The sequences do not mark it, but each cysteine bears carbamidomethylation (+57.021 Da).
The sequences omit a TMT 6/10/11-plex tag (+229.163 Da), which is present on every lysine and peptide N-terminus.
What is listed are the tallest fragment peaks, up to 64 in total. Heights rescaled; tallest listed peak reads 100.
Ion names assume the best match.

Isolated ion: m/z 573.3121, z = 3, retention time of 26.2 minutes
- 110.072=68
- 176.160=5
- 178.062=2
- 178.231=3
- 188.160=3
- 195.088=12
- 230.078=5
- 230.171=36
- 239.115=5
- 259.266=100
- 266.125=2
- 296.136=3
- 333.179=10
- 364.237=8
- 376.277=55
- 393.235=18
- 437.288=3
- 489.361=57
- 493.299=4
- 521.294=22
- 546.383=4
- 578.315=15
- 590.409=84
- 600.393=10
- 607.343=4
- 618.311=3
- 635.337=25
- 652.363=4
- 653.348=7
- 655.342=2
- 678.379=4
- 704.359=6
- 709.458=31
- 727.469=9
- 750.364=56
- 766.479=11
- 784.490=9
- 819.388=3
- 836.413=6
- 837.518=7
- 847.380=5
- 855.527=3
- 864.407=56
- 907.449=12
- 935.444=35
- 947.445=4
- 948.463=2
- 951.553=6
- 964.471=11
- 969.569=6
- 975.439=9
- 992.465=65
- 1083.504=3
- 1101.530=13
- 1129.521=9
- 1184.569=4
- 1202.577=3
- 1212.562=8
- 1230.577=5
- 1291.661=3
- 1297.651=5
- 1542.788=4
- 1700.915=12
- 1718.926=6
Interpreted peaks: y1 +K (376.277); y2 +I (489.361); y3 +T (590.409); y4 +H (727.469); y4^2 (364.237); y5 +G (784.490); y6 +A (855.527); y7 +N (969.569); b1 +Y (393.235); b2 +Q (521.294); b3 +G (578.315); b4 +G (635.337); y4-18 (709.458); y5-18 (766.479); y6-18 (837.518); y7-18 (951.553); b4-17 (618.311); b10-17 (1212.562); a2 (493.299); a4 (607.343); int(GH) (195.088); int(HT) (239.115); int(AGH) (266.125); int(GHT) (296.136); immonium H (110.072); cleaved tag (230.171)
Candidate: YQGGNNAGHTIK (0.90)
PTMs: only the fixed ones
Theoretical neutral mass: 1716.9313 Da
Explained intensity: 50%
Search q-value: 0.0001
Protein: Adenylosuccinate synthetase (purA, P29726)
Protein positions: 33-44
Taxon: Bacillus subtilis
Residues whose order the peaks leave open: none

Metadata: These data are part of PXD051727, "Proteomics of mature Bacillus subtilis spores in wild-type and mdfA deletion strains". Species of origin: Bacillus subtilis PY79. Experimental condition: strain: PY79; material: mature spores; extract: high pH reversed-phase peptide fraction; fraction: 3. The digest was prepared with trypsin. The instrument used was Orbitrap Fusion.